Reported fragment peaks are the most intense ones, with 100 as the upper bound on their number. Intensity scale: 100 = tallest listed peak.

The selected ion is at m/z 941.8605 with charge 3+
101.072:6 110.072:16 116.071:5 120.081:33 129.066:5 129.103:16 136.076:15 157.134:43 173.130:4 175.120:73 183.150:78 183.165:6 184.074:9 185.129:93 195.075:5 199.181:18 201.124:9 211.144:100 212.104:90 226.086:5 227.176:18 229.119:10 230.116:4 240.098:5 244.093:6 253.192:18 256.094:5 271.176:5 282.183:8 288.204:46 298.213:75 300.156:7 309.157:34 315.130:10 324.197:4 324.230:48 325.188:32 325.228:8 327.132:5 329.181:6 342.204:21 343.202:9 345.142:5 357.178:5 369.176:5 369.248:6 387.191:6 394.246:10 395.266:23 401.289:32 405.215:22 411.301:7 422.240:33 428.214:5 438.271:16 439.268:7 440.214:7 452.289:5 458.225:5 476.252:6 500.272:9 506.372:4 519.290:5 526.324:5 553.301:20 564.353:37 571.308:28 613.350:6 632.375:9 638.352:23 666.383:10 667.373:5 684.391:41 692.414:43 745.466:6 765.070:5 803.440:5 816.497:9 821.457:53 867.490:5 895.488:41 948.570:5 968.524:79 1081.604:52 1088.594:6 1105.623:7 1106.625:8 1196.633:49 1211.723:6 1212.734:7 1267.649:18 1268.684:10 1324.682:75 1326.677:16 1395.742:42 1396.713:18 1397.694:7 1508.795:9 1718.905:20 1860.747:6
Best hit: ALLLDSAPNPLPLLAGADLFEQYLLR
Match confidence: 99%
Theoretical neutral mass: 2822.5582 Da; Precursor error: +0.5 ppm; Cleavages seen: 21 of 25; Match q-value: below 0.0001; From protein: Translation initiation factor eIF2B subunit alpha (NCU04344, Q7RX32); Taxon: Neurospora crassa; Observed mass: 2822.560 Da; Stretches of unproven order: A1-L2, P8-N9, P10-L11, P12-L13
Fragment ions: 211.144 = int. PL | 185.129 = b2 | 212.104 = int. PN | 968.524 = y7 | 183.150 = int. PL-CO | 1324.682 = y11 | 298.213 = b3 | 175.120 = y1 | 821.457 = y6 | 1081.604 = y8 | 1196.633 = y9 | 324.230 = int. LPL | 288.204 = y2 | 692.414 = y5 | 157.134 = a2 | 1395.742 = y12 | 684.391 = b7 | 895.488 = b9 | 564.353 = y4 | 309.157 = int. PNP | 120.081 = imm(F) | 422.240 = int. PNPL | 325.188 = int. NPL | 401.289 = y3 | 395.266 = int. PLLA | 405.215 = int. QYL | 342.204 = int. LLD | 227.176 = int. LL | 1267.649 = y10 | 199.181 = int. LL-CO | 136.076 = imm(Y) | 229.119 = int. LD | 315.130 = int. AGAD | 666.383 = b7-H2O | 201.124 = int. LD-CO | 632.375 = int. PNPLPL | 1508.795 = y13 | 1106.625 = b11 isotope | 300.156 = int. ADL | 411.301 = b4 | 1105.623 = b11 | 101.072 = imm(Q) | 1088.594 = b11-NH3 | 613.350 = b6 | 387.191 = int. LDSA | 244.093 = int. GAD | 476.252 = y7-NH3²⁺ | 803.440 = y6-H2O | 867.490 = a9 | 526.324 = b5 | 519.290 = int. PNPLP | 452.289 = int. PLLAG | 271.176 = y2-NH3 | 129.066 = int. AG | 357.178 = int. GADL

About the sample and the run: The sample analysed here came from Neurospora crassa. Proteins were cut into peptides with trypsin. The mass spectrometer used for acquisition was Q Exactive.